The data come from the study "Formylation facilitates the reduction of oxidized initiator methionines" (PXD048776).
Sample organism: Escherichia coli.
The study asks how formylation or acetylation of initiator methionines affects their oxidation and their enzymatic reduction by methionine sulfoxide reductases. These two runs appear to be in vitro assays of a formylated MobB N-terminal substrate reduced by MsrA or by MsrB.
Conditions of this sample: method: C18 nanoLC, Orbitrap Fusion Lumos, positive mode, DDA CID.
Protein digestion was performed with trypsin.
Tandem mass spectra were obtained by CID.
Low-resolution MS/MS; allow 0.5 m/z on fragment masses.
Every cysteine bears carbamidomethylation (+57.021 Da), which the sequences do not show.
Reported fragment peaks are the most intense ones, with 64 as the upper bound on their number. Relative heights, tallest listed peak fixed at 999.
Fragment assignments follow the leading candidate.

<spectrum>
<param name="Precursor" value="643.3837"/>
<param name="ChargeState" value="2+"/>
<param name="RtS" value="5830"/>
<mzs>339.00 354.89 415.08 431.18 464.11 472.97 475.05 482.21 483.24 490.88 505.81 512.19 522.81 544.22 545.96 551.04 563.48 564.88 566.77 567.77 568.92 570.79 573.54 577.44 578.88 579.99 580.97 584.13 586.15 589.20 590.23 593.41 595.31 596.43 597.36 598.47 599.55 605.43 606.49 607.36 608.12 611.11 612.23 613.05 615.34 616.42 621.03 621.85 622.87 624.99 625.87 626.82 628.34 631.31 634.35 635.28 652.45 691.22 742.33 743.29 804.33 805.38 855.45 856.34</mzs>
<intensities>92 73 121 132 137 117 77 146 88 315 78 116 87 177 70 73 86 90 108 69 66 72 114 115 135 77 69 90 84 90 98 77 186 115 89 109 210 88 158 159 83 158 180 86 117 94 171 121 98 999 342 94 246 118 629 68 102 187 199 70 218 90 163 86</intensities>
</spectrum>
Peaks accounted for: [(431.18, "y3 +QQR"), (544.22, "y4 +L"), (691.22, "y5 +F"), (804.33, "y6 +L"), (482.21, "b5"), (595.31, "b6 +L"), (742.33, "b7 +F"), (855.45, "b8 +L"), (634.35, "precursor-18(2+)"), (743.29, "b7 13C"), (805.38, "y6 13C"), (856.34, "b8 13C")]
Rank 1: [Delta:H(2)C(2)]-VAATILFLQQR - moderate